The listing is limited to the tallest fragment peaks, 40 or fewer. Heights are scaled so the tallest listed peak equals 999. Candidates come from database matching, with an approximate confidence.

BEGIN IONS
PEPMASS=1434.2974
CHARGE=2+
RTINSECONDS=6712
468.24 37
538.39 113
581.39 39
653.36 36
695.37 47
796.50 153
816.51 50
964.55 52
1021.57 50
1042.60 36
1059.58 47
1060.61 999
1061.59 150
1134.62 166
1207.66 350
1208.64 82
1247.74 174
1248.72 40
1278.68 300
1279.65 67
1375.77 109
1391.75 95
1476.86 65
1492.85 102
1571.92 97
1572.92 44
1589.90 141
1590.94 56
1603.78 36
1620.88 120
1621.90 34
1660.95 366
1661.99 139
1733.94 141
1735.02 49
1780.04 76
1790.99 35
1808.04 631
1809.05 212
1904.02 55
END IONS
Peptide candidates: {"[+304.2071]-YINTPAGIIQTLAFPFYDSK[+304.2071]": 0.99}
Chemical formula: C124[13C]14H209N25[15N]4O36 | Error: +1.3 ppm | Explained intensity: 98% | Protein: Oligopeptide ABC transporter, periplasmic oligopeptide-binding protein OppA (KY5_5224, A0A291QF59) | Residues: 286-305 | Observed mass: 2866.580 Da | Residues whose order the peaks leave open: P5-A6, P15-F16, S19-K20
Peak annotations: b1 = 468.24, y2 = 538.39, b2 = 581.39, y3 = 653.36, b3 = 695.37, b4 = 796.50, y4 = 816.51, b6 = 964.55, b7 = 1021.57, y6-H2O = 1042.60, y6 = 1060.61, y6 iso1 = 1061.59, b8 = 1134.62, y7 = 1207.66, y7 iso1 = 1208.64, b9 = 1247.74, b9 iso1 = 1248.72, y8 = 1278.68, y8 iso1 = 1279.65, b10 = 1375.77, y9 = 1391.75, b11 = 1476.86, y10 = 1492.85, b12-H2O = 1571.92, b12 = 1589.90, b12 iso1 = 1590.94, y11-NH3 = 1603.78, y11 = 1620.88, y11 iso1 = 1621.90, b13 = 1660.95, b13 iso1 = 1661.99, y12 = 1733.94, y12 iso1 = 1735.02, a14 = 1780.04, b14-NH3 = 1790.99, b14 = 1808.04, b14 iso1 = 1809.05, y14 = 1904.02

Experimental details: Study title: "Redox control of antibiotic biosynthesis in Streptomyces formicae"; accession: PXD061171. Material from Streptomyces formicae was analysed. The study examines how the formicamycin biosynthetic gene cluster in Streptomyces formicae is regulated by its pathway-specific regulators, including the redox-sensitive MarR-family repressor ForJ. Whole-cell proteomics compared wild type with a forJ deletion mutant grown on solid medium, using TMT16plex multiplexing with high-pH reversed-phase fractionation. Experimental condition: material: whole-cell biomass; medium: SFM agar; time: 5 days growth. The peptides come from proteins digested with trypsin. Which instrument and fragmentation? Orbitrap Eclipse and CID. Low-resolution MS/MS; allow 0.5 m/z on fragment masses.